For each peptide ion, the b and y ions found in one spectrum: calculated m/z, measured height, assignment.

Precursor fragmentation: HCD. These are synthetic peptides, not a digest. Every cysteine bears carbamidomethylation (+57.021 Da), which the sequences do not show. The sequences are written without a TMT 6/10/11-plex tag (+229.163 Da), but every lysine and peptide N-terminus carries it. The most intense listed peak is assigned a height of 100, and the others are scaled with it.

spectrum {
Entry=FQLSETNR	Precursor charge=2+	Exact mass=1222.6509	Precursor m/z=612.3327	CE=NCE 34
        peak           MZ    Abundance   assignment
===================================================
           1       834.46          100           b5
           2       175.12           96           y1
           3       390.21           91           y3
           4       505.30           77           b2
           5       618.38           68           b3
           6       847.43           66           y7
           7       377.24           58           b1
           8      1049.55           43           b7
           9       705.41           42           b4
          10       935.50           38           b6
          11       719.37           35           y6
          12       519.25            9           y4
          13       289.16            8           y2
}

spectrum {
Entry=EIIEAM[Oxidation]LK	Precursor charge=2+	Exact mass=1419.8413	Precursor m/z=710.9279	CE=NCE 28
        peak           MZ    Abundance   assignment
===================================================
           1       359.21          100           b1
           2       472.30           95           b2
           3       714.42           75           b4
           4       585.38           64           b3
           5       376.28           58           y1
           6       707.43           43           y4
           7       785.46           37           b5
           8       836.47           36           y5
           9       489.36           30           y2
          10       949.56           30           y6
          11       636.40           21           y3
          12       932.50           17           b6
          13      1045.58           14           b7
          14      1062.64           13           y7
}

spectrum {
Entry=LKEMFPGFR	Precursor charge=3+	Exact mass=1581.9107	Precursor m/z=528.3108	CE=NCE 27
        peak           MZ    Abundance   assignment
===================================================
           1       554.34          100        b5 2+
           2       175.12           77           y1
           3       631.37           60        b7 2+
           4       415.28           51        b3 2+
           5       704.91           38        b8 2+
           6       480.80           33        b4 2+
           7       476.26           21           y4
           8       343.25           20           b1
           9       350.76           17        b2 2+
          10       620.84           17        y8 2+
          11       754.37           15           y6
          12       623.33            9           y5
          13       883.41            5           y7
          14       322.19            4           y2
}

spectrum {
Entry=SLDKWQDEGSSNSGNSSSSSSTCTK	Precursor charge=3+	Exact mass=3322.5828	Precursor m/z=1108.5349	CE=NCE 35
        peak           MZ    Abundance   assignment
===================================================
           1       666.37          100        b7 2+
           2       545.31           74           b3
           3       376.28           41           y1
           4       912.47           36           y6
           5       999.50           36           y7
           6       825.43           34           y5
           7       903.46           34       b12 2+
           8      1086.53           34           y8
           9       637.35           33           y3
          10      1173.56           31           y9
          11       738.40           29           y4
          12       477.32           28           y2
          13      1032.51           24       b15 2+
          14      1331.74           22           b7
          15       608.86           20        b6 2+
          16      1260.59           18          y10
          17       802.92           16       b10 2+
          18       317.20           15           b1
          19       946.97           15       b13 2+
          20      1518.69           15          y13
          21       451.79           14        b4 2+
          22      1374.64           14          y11
          23       759.40           13        b9 2+
          24      1431.66           13          y12
          25      1076.02           12       b16 2+
          26       902.57           11           b4
          27       730.89           10        b8 2+
          28       430.29            9           b2
          29       544.83            9        b5 2+
}

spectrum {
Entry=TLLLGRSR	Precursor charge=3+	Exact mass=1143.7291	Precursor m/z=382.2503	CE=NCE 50
        peak           MZ    Abundance   assignment
===================================================
           1       331.22          100           b1
           2       175.12           31           y1
           3       444.30           28           b2
           4       262.15           14           y2
           5       475.27            3           y4
           6       557.39            3           b3
           7       294.68            2        y5 2+
           8       351.22            2        y6 2+
           9       588.36            2           y5
          10       238.14            1        y4 2+
          11       701.44            1           y6
}

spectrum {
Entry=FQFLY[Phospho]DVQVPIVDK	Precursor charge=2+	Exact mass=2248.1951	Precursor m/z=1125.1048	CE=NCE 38
        peak           MZ    Abundance   assignment
===================================================
           1       376.28          100           y1
           2       800.51           87           y5
           3       505.30           44           b2
           4       652.37           31           b3
           5       377.24           30           b1
           6      1123.51           27           b6
           7       491.30           26           y2
           8       765.45           26           b4
           9       590.37           19           y3
          10      1350.63           19           b8
          11      1222.57           14           b7
          12       899.58           12           y6
          13      1449.70           10           b9
          14      1126.70            8           y8
          15      1008.48            6           b5
          16      1027.63            6           y7
}

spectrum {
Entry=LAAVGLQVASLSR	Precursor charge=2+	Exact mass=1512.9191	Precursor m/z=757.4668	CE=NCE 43
        peak           MZ    Abundance   assignment
===================================================
           1       343.25          100           b1
           2       414.29           85           b2
           3       485.33           73           b3
           4       175.12           69           y1
           5       641.42           65           b5
           6       584.40           29           b4
           7       754.50           24           b6
           8       882.56           20           b7
           9      1171.68           20          y12
          10       262.15           15           y2
          11       930.54           15           y9
          12       462.27           11           y4
          13       533.30           11           y5
          14      1100.64           11          y11
          15       375.24            9           y3
          16      1029.61            8          y10
          17       632.37            6           y6
          18       760.43            5           y7
          19      1339.81            5          b12
          20       981.63            4           b8
          21       873.52            3           y8
          22      1052.67            2           b9
}

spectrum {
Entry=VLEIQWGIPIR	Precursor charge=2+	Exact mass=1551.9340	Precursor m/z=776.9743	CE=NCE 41
        peak           MZ    Abundance   assignment
===================================================
           1       571.37          100           b3
           2       329.24           76           b1
           3       175.12           67           y1
           4       812.51           62           b5
           5       385.26           49           y3
           6       684.45           44           b4
           7      1055.61           44           b7
           8      1224.71           44          y10
           9       442.32           37           b2
          10       982.58           36           y8
          11      1111.63           23           y9
          12       741.44           20           y6
          13       869.50           18           y7
          14       555.36           16           y5
          15       998.59           11           b6
          16       498.34            8           y4
          17      1168.69            8           b8
          18       288.20            4           y2
}